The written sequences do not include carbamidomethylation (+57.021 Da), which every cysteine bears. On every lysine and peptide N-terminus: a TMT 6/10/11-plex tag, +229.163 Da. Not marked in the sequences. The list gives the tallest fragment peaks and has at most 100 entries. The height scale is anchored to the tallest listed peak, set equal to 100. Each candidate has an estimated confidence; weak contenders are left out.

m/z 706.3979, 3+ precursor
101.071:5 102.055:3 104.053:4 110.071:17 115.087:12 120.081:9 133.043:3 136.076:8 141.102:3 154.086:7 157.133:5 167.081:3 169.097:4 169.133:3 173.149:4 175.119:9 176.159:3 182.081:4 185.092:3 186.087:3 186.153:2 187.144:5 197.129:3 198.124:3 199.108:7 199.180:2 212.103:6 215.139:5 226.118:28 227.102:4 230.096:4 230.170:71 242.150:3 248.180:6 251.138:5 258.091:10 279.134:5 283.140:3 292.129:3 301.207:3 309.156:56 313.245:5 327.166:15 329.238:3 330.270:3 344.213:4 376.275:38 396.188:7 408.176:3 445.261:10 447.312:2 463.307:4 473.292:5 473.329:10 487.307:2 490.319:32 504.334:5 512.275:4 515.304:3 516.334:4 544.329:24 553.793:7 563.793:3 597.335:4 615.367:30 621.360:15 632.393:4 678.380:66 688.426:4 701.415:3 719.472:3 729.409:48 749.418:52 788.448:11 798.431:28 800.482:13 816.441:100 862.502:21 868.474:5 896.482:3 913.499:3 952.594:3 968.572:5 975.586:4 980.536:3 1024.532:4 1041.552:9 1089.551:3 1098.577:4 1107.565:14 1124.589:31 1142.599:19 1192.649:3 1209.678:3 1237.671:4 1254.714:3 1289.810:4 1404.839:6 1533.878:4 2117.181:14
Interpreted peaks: b6+ (816.441), whole tag (230.170), y4+ (678.380), int PQT-H2O (309.156), y5+ (749.418), b5+ (729.409), y1+ (376.275), y2+ (490.319), b9-H2O+ (1124.589), b4+ (615.367), int PQ (226.118), b6-H2O+ (798.431), b3+ (544.329), y6+ (862.502), b9+ (1142.599), int PQT (327.166), y3+ (621.360), parent+ (2117.181), a6+ (788.448), b2+ (445.261), b8+ (1041.552), int TL (215.139), y2-NH3+ (473.292), int TL-CO (187.144), Q immonium (101.071), b8-NH3+ (1024.532), a3+ (516.334), b1+ (344.213), y7+ (975.586), b10-H2O+ (1237.671), M immonium (104.053), int SP (185.092), a5+ (701.415), int SP-H2O (167.081), int LAG (242.150), b7+ (913.499), int PQ-CO (198.124), int TL-H2O (197.129), int AN (186.087)
Matches:
- NTVANSPQTLLAGMNK [99%]
Calculated mass: 2116.1716 Da
Mass error: +0.1 ppm
Explained intensity: 72%
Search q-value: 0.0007
Source protein: ATP-binding cassette sub-family E member 1 (ABCE1, P61221)
Position in protein: 542-557
Order not shown by the fragments: none

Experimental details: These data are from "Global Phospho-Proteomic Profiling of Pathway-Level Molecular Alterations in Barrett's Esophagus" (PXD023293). Sample: Homo sapiens. Recorded for this sample: material: esophageal biopsy; multiplexed: Barrett's esophagus, paired adjacent normal and non-Barrett's control biopsies. Protein digestion was performed with trypsin. Run on Q Exactive HF-X. Charge deconvolution was applied to those fragments whose charge was readable.